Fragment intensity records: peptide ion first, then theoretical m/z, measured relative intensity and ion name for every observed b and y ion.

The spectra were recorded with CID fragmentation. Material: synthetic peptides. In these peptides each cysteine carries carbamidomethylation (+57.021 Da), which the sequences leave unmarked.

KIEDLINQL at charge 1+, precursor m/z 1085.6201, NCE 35
-----
(957.53, 4) y8
(954.53, 100) b8
(844.44, 3) y7
(826.47, 43) b7
(715.40, 3) y6
(712.42, 100) b6
(600.37, 10) y5
(599.34, 27) b5
(487.29, 2) y4
(486.26, 22) b4
(374.20, 5) y3
(371.23, 7) b3
-----

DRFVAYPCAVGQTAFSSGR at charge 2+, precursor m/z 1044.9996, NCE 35
-----
(1914.88, 4) b18
(1857.86, 1) b17
(1817.86, 14) y17
(1683.79, 9) b15
(1670.80, 7) y16
(1571.73, 16) y15
(1536.73, 4) b14
(1500.69, 21) y14
(1465.69, 6) b13
(1364.64, 8) b12
(1337.63, 100) y13
(1240.57, 7) y12
(1236.58, 5) b11
(1179.56, 21) b10
(1080.54, 24) y11
(1080.49, 24) b9
(1009.51, 31) y10
(1009.46, 31) b8
(929.43, 2) b17^2
(910.44, 57) y9
(909.44, 1) y17^2
(853.42, 11) y8
(849.43, 8) b7
(842.40, 16) b15^2
(835.90, 4) y16^2
(786.37, 7) y15^2
(752.37, 43) b6
(750.85, 4) y14^2
(733.35, 4) b13^2
(725.36, 23) y7
(682.82, 3) b12^2
(669.32, 3) y13^2
(624.31, 11) y6
(620.79, 4) y12^2
(590.28, 8) b10^2
(589.31, 11) b5
(553.27, 6) y5
(518.27, 9) b4
(505.26, 1) y10^2
(419.20, 5) b3
(406.20, 5) y4
(319.17, 3) y3
-----

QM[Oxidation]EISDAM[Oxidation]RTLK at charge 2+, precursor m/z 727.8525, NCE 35
-----
(1326.64, 1) y11
(1308.59, 2) b11
(1195.51, 1) b10
(1179.60, 3) y10
(1094.46, 1) b9
(1050.56, 3) y9
(938.36, 3) b8
(937.48, 7) y8
(850.45, 2) y7
(791.32, 1) b7
(735.42, 11) y6
(720.29, 100) b6
(664.38, 21) y5
(663.82, 21) y11^2
(605.26, 1) b5
(598.26, 3) b10^2
(590.31, 3) y10^2
(547.73, 1) b9^2
(525.78, 2) y9^2
(518.23, 2) b4
(517.35, 2) y4
(469.24, 1) y8^2
(405.14, 1) b3
(368.21, 1) y6^2
(361.24, 1) y3
(276.10, 1) b2
(260.20, 1) y2
-----

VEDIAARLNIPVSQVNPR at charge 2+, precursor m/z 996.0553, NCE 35
-----
(1816.99, 1) b17
(1762.99, 1) y16
(1719.94, 10) b16
(1605.90, 4) b15
(1534.88, 1) y14
(1506.83, 3) b14
(1463.84, 1) y13
(1392.81, 1) y12
(1378.77, 3) b13
(1291.74, 5) b12
(1236.71, 23) y11
(1192.67, 1) b11
(1123.62, 17) y10
(1095.62, 22) b10
(1009.58, 11) y9
(982.53, 4) b9
(946.52, 1) y17^2
(909.00, 1) b17^2
(896.49, 54) y8
(868.49, 3) b8
(860.47, 1) b16^2
(824.49, 100) y15^2
(803.45, 2) b15^2
(799.44, 2) y7
(767.94, 4) y14^2
(755.40, 7) b7
(753.92, 2) b14^2
(700.37, 5) y6
(696.91, 4) y12^2
(689.89, 1) b13^2
(646.37, 1) b12^2
(613.34, 2) y5
(599.30, 1) b6
(562.31, 1) y10^2
(528.27, 2) b5
(505.29, 1) y9^2
(491.77, 1) b9^2
(485.28, 2) y4
(457.23, 1) b4
(386.21, 1) y3
(344.15, 3) b3
-----

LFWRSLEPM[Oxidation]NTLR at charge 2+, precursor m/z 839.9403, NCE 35
-----
(1504.76, 7) b12
(1418.72, 1) y11
(1391.68, 2) b11
(1290.63, 2) b10
(1232.64, 1) y10
(1176.59, 2) b9
(1076.54, 13) y9
(1029.55, 1) b8
(989.51, 5) y8
(932.50, 100) b7
(876.42, 5) y7
(803.46, 9) b6
(783.40, 1) y12^2
(752.88, 1) b12^2
(747.38, 53) y6
(709.86, 3) y11^2
(696.34, 3) b11^2
(690.37, 4) b5
(650.33, 1) y5
(616.82, 1) y10^2
(603.34, 11) b4
(588.80, 1) b9^2
(515.28, 1) b8^2
(503.29, 3) y4
(495.26, 1) y8^2
(466.75, 1) b7^2
(447.24, 1) b3
(438.72, 1) y7^2
(402.23, 1) b6^2
(389.25, 1) y3
(374.19, 1) y6^2
(288.20, 1) y2
(261.16, 1) b2
-----

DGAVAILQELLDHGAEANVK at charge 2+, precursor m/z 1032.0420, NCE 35
-----
(1916.97, 8) b19
(1891.03, 1) y18
(1819.99, 2) y17
(1817.90, 13) b18
(1720.92, 12) y16
(1703.86, 24) b17
(1649.89, 14) y15
(1632.82, 39) b16
(1536.80, 59) y14
(1503.78, 27) b15
(1432.74, 12) b14
(1423.72, 32) y13
(1375.72, 30) b13
(1295.66, 41) y12
(1238.66, 12) b12
(1166.62, 46) y11
(1123.64, 15) b11
(1053.53, 42) y10
(1010.55, 30) b10
(974.53, 57) y19^2
(958.99, 36) b19^2
(946.02, 4) y18^2
(940.45, 68) y9
(910.50, 20) y17^2
(909.46, 6) b18^2
(897.47, 33) b9
(860.97, 27) y16^2
(852.43, 12) b17^2
(825.45, 100) y15^2
(825.42, 100) y8
(816.92, 10) b16^2
(768.90, 18) y14^2
(768.43, 6) b8
(752.39, 6) b15^2
(716.88, 6) b14^2
(712.36, 7) y13^2
(688.36, 43) b13^2
(688.36, 43) y7
(648.33, 1) y12^2
(640.37, 13) b7
(631.34, 10) y6
(560.30, 12) y5
(527.28, 18) b6
(527.27, 18) y10^2
(431.26, 20) y4
(414.20, 21) b5
(360.22, 7) y3
(343.16, 5) b4
-----

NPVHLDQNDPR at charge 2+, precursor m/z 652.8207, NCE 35
-----
(1093.54, 1) y9
(1033.47, 100) b9
(994.47, 14) y8
(857.41, 6) y7
(804.40, 2) b7
(744.33, 6) y6
(676.34, 3) b6
(629.30, 3) y5
(595.80, 2) y10^2
(565.76, 1) b10^2
(561.31, 4) b5
(547.27, 4) y9^2
(517.24, 1) b9^2
(501.24, 1) y4
(497.74, 4) y8^2
(448.23, 3) b4
(429.21, 1) y7^2
(315.15, 1) y5^2
(311.17, 2) b3
(272.17, 63) y2
(212.10, 1) b2
-----

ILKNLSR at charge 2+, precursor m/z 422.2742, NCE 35
-----
(730.46, 11) y6
(669.43, 2) b6
(617.37, 100) y5
(582.40, 2) b5
(489.28, 65) y4
(469.31, 5) b4
(375.24, 12) y3
(365.73, 42) y6^2
(355.27, 3) b3
(335.22, 1) b6^2
(309.19, 70) y5^2
(291.70, 1) b5^2
(262.15, 6) y2
(245.14, 1) y4^2
(235.16, 1) b4^2
(227.18, 16) b2
(175.12, 3) y1
-----

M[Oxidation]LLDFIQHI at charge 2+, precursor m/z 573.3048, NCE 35
-----
(1014.51, 2) b8
(998.57, 4) y8
(885.48, 85) y7
(877.45, 10) b7
(772.40, 100) y6
(749.39, 13) b6
(657.37, 33) y5
(636.31, 15) b5
(510.30, 32) y4
(507.76, 40) b8^2
(489.24, 21) b4
(443.25, 4) y7^2
(397.22, 14) y3
(386.70, 1) y6^2
(374.21, 60) b3
(329.19, 1) y5^2
(269.16, 15) y2
(261.13, 51) b2
-----

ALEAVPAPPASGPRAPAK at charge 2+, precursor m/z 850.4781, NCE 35
-----
(1553.84, 1) b17
(1386.79, 1) y15
(1385.75, 2) b15
(1315.75, 2) y14
(1314.72, 1) b14
(1216.68, 100) y13
(1158.62, 1) b13
(1119.63, 3) y12
(1061.56, 1) b12
(1048.59, 20) y11
(1004.54, 1) b11
(951.54, 2) y10
(917.51, 1) b10
(854.48, 1) y9
(814.96, 1) y17^2
(783.45, 2) y8
(777.43, 1) b17^2
(758.42, 3) y16^2
(749.42, 1) b8
(696.42, 3) y7
(693.90, 5) y15^2
(693.38, 1) b15^2
(658.38, 3) y14^2
(652.37, 3) b7
(639.39, 1) y6
(608.84, 24) y13^2
(581.33, 1) b6
(560.32, 1) y12^2
(524.80, 15) y11^2
(484.28, 9) b5
(476.27, 2) y10^2
(386.24, 2) y4
(385.21, 12) b4
(315.20, 1) y3
(314.17, 5) b3
-----

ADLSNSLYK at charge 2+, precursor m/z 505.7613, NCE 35
-----
(939.48, 5) y8
(864.41, 10) b8
(824.45, 76) y7
(711.37, 100) y6
(701.35, 7) b7
(624.34, 51) y5
(588.26, 1) b6
(510.29, 10) y4
(470.24, 6) y8^2
(423.26, 5) y3
(412.73, 68) y7^2
(387.19, 10) b4
(356.19, 1) y6^2
(312.67, 1) y5^2
(310.18, 26) y2
(300.16, 18) b3
(255.65, 1) y4^2
(187.07, 14) b2
(147.11, 2) y1
-----

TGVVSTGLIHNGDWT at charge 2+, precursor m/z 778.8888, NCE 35
-----
(1455.72, 1) y14
(1437.71, 1) b14
(1398.70, 1) y13
(1299.63, 10) y12
(1251.63, 32) b13
(1200.56, 37) y11
(1136.61, 4) b12
(1113.53, 16) y10
(1079.58, 5) b11
(1012.48, 32) y9
(965.54, 9) b10
(955.46, 11) y8
(842.38, 19) y7
(828.48, 10) b9
(729.30, 34) y6
(728.36, 3) y14^2
(719.36, 100) b14^2
(715.40, 8) b8
(699.85, 3) y13^2
(650.32, 19) y12^2
(626.32, 16) b13^2
(602.31, 4) b7
(600.79, 6) y11^2
(592.24, 4) y5
(557.27, 3) y10^2
(545.29, 4) b6
(540.30, 2) b11^2
(483.27, 1) b10^2
(478.24, 1) y8^2
(478.19, 1) y4
(444.25, 3) b5
(421.17, 1) y3
(357.21, 11) b4
(306.14, 6) y2
(258.14, 9) b3
-----

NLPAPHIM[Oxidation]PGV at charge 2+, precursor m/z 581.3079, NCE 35
-----
(1047.57, 1) y10
(1044.53, 1) b10
(987.51, 1) b9
(934.48, 51) y9
(890.46, 9) b8
(837.43, 1) y8
(766.39, 3) y7
(743.42, 1) b7
(669.34, 1) y6
(630.34, 1) b6
(524.29, 1) y10^2
(522.77, 3) b10^2
(494.26, 1) b9^2
(493.28, 1) b5
(467.74, 100) y9^2
(419.22, 1) y8^2
(419.20, 1) y4
(396.22, 1) b4
(335.17, 1) y6^2
(325.19, 1) b3
(272.16, 7) y3
(228.13, 10) b2
(175.11, 1) y2
-----